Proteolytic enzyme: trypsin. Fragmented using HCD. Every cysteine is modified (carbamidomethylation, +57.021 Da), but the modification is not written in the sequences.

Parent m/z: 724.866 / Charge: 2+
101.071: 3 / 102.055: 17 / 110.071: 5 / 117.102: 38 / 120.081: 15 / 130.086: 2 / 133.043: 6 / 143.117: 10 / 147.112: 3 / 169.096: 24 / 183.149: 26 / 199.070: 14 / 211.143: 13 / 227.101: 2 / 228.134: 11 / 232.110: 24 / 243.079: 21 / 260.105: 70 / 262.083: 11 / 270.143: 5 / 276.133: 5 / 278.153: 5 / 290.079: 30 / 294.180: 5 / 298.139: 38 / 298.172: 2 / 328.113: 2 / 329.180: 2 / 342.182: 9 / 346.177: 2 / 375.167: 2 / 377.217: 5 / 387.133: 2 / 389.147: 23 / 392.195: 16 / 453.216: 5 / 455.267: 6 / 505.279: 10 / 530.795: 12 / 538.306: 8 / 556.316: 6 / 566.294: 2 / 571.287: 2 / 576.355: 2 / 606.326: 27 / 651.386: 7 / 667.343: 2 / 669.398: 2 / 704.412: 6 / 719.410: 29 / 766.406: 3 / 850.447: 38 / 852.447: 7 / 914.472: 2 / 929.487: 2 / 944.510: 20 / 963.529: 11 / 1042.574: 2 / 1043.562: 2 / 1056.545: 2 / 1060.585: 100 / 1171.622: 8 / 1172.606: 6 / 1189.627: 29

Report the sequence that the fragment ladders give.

Precursor (2+) at m/z 724.866: neutral mass 1447.717 Da.

y-ion ladder, read starting at the C-terminus, from H2O plus a proton (19.018):
y1 147.112: +128.094 = K
y2 278.153: +131.041 = M
y3 392.195: +114.042 = N
y4 505.279: +113.084 = L/I
y5 606.326: +101.047 = T
y6 719.410: +113.084 = L/I
y7 850.447: +131.037 = M
y8 963.529: +113.082 = L/I
y9 1060.585: +97.056 = P
y10 1189.627: +129.042 = E
Remaining mass between the last y ion and MH+: 259.10 = a gap, perhaps C(+57.02) + V, or M + Q

Reading the b ions from the N-terminus, with a proton (1.007) as the start:
b2 260.105: +259.098 = a gap, perhaps C(+57.02) + V, or M + Q
b3 389.147: +129.042 = E

That gives <259.098>EPLMLTLNMK; these steps do not settle the rest. L is written for L/I.

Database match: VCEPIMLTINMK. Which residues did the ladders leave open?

VC[+57.0215] weighs 259.099, for the gap of 259.098.
The whole peptide comes to 1447.724 Da, against 1447.717 measured.

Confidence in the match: confident, 99%
Marked peaks: y1 (147.112), y2 (278.153), y3 (392.195), y4 (505.279), y5 (606.326), y6 (719.410), y7 (850.447), y8 (963.529), y9 (1060.585), y9^2 (530.795), y10 (1189.627), b2 (260.105), b3 (389.147), y1-17 (130.086), y3-17 (375.167), y9-18 (1042.574), y9-17 (1043.562), y10-18 (1171.622), y10-17 (1172.606), a2 (232.110), internal PI-28 (183.149), internal PI (211.143), internal EP (227.101), internal IN (228.134), internal CE-28 (262.083), internal CE (290.079), internal TIN (329.180), internal PIM (342.182), internal MLT (346.177), internal CEP (387.133), internal PIML (455.267), internal PIMLT (556.316), internal PIMLTI (669.398), imm E (102.055), imm C(cam) (133.043)